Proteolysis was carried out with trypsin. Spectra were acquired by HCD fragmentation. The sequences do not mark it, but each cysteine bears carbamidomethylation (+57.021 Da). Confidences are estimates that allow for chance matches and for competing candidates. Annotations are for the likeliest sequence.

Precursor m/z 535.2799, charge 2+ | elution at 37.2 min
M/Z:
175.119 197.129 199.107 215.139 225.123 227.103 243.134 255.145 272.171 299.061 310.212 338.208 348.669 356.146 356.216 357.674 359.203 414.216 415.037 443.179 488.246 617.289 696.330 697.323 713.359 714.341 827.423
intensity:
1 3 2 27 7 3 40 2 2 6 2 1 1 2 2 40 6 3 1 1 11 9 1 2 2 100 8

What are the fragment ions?
175.12 (y(1)), 199.11 (int. PQ[+0.9840]-CO), 215.14 (a(2)), 225.12 (b(2)-H2O), 227.10 (int. PQ[+0.9840]), 243.13 (b(2)), 255.15 (y(2)-NH3), 272.17 (y(2)), 338.21 (b(3)-H2O), 348.67 (y(6)-H2O(2+)), 356.15 (int. PQ[+0.9840]E), 356.22 (b(3)), 357.67 (y(6)(2+)), 359.20 (y(3)), 414.22 (y(7)(2+)), 443.18 (int. PQ[+0.9840]ES), 488.25 (y(4)), 617.29 (y(5)), 696.33 (y(6)-H2O), 714.34 (y(6)), 827.42 (y(7))

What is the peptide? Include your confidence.
ELIPQ[+0.9840]ESPR (near certain, 99%)

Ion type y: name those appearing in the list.
y1, y2, y3, y4, y5, y6 and y7.